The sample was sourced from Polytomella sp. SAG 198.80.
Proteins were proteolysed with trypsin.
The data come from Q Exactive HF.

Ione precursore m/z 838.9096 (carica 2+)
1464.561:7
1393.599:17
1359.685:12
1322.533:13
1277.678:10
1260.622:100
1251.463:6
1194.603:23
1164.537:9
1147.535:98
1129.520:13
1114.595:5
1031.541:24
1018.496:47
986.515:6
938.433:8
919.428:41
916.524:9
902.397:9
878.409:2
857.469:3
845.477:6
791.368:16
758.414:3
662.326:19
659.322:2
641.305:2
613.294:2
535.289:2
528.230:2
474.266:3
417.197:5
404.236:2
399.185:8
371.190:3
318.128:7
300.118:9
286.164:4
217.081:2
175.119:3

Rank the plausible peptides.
{"TDTVIEVQEGMALDR": "confident, 99%"}

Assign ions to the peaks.
y11: 1260.622
y10: 1147.535
y9: 1018.496
y8: 919.428
y6: 662.326
y7: 791.368
y10-H2O: 1129.520
y12: 1359.685
b3-H2O: 300.118
y8-NH3: 902.397
b4-H2O: 399.185
b3: 318.128
b4: 417.197
y1: 175.119
y4: 474.266
b2: 217.081
b6: 659.322